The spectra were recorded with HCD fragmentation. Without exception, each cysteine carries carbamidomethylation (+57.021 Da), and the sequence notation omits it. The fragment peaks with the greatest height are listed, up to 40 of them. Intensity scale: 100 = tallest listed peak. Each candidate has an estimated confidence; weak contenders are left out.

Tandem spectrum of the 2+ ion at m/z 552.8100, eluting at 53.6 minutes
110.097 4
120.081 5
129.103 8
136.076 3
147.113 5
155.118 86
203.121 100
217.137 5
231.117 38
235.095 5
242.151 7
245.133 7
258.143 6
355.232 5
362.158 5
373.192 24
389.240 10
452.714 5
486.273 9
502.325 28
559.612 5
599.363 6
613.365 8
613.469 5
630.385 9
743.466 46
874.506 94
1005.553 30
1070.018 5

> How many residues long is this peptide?
Residues: 9.

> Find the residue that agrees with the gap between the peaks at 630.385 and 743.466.
A gap of 113.081 fits leucine or isoleucine (L/I), residue mass 113.084.

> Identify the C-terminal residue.
Lysine, i.e. K.

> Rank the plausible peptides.
VMMLQLLEK
Reliability: 90%

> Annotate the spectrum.
129.103  y1-H2O
147.113  y1
203.121  a2
217.137  int. ML-CO
231.117  b2
242.151  int. LQ
245.133  int. ML
258.143  y2-H2O
362.158  b3
373.192  int. MLQ
389.240  y3
486.273  int. MLQL
502.325  y4
613.365  y5-NH3
630.385  y5
743.466  y6
874.506  y7
1005.553  y8

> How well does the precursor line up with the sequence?
The theoretical value, m/z 552.8114, yields a relative error of -2.6 ppm.

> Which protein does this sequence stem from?
Ethylmalonyl-CoA decarboxylase (ECHDC1, Q9NTX5), residues 81 to 89.

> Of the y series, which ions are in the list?
y1, y3, y4, y5, y6, y7 and y8.